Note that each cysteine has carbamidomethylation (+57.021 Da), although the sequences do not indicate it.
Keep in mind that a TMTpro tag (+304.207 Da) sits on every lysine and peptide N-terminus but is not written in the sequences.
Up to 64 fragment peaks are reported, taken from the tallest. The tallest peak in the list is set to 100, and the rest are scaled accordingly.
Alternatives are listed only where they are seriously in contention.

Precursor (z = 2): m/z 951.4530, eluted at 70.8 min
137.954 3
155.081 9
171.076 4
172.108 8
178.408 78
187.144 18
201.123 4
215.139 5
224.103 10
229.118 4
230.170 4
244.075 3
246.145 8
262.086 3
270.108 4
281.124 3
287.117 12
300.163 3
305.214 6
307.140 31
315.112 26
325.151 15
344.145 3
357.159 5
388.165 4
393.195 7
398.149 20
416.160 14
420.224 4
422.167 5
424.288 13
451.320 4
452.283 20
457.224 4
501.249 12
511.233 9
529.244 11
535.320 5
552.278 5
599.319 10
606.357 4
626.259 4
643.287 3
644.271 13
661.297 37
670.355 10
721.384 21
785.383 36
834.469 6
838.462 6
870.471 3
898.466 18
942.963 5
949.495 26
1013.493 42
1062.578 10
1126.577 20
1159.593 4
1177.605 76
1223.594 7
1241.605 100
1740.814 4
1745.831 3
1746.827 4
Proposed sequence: FM(+15.99)ADIDLDPGCTLN (secure, 99%)
Mods: oxidation on M2; Elemental formula: C75[13C]7H129N17[15N]2O28S2; Calculated mass: 1900.8871 Da; Matched intensity: 64%; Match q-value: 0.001; From protein: Threonine--tRNA ligase 1, cytoplasmic (TARS1, P26639); Organism: Homo sapiens; Measured neutral mass: 1900.891 Da; Termini: one end was not made by the enzyme; Order taken from the database: P9-T12, L13-N14
Annotated peaks:
229.118  y2-NH3
246.145  y2
270.108  int(DPG)
305.214  whole tag
315.112  int(PGC)
344.145  int(DID)
416.160  int(PGCT)
424.288  a1
452.283  b1
529.244  int(PGCTL)
535.320  b2-CH4SO
599.319  b2
606.357  b3-CH4SO
643.287  y6-H2O
644.271  y6-NH3
661.297  y6
670.355  b3
721.384  b4-CH4SO
785.383  b4
834.469  b5-CH4SO
870.471  a5
898.466  b5
949.495  b6-CH4SO
1013.493  b6
1062.578  b7-CH4SO
1126.577  b7
1177.605  b8-CH4SO
1223.594  b8-H2O
1241.605  b8

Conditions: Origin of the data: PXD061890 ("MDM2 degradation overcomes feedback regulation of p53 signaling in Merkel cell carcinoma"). The sample was prepared from Homo sapiens. For digestion, trypsin was used. Note that the data were acquired on Orbitrap Fusion Lumos with HCD fragmentation.